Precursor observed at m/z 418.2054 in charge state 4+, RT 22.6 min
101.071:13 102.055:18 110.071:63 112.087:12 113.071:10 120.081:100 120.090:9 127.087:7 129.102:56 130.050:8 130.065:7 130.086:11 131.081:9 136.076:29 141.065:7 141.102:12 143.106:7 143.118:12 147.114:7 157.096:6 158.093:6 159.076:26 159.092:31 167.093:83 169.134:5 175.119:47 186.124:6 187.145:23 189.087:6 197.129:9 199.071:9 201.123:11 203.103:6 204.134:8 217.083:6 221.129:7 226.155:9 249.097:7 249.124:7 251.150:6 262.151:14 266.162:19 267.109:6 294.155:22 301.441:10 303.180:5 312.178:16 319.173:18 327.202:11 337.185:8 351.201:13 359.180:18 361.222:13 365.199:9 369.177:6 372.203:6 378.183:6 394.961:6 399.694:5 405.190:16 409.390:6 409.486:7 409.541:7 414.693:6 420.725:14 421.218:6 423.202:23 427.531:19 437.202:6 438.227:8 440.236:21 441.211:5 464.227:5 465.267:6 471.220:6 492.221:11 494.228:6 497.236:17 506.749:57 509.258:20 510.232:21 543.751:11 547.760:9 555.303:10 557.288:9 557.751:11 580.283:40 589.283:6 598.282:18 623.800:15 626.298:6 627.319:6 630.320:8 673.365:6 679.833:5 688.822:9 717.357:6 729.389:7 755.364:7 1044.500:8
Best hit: RKESEVE(cam)EWQHR
How sure: more likely than not
Ions assigned:
m/z 175.119: y_1
m/z 312.178: y_2
m/z 440.236: y_3
m/z 755.364: y_5
m/z 378.183: y_5^2
m/z 471.220: y_6^2
m/z 143.106: b_2^2
m/z 630.320: b_5
m/z 729.389: b_6
m/z 365.199: b_6^2
m/z 1044.500: b_8
m/z 679.833: b_10^2
m/z 158.093: y_1-NH3
m/z 369.177: y_5-H2O^2
m/z 101.071: immonium Q
m/z 102.055: immonium E
m/z 110.071: immonium H
m/z 112.087: immonium R-NH3
m/z 159.092: immonium W

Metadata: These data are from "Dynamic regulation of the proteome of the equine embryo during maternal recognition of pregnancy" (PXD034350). Taxon: Equus caballus. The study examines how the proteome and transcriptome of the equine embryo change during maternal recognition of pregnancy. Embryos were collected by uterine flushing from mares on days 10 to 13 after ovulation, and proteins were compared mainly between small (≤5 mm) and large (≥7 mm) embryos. Sample details: material: embryo (conceptus). Peptides were generated by digestion with trypsin. Mass spectrometer Q Exactive HF, fragmentation HCD.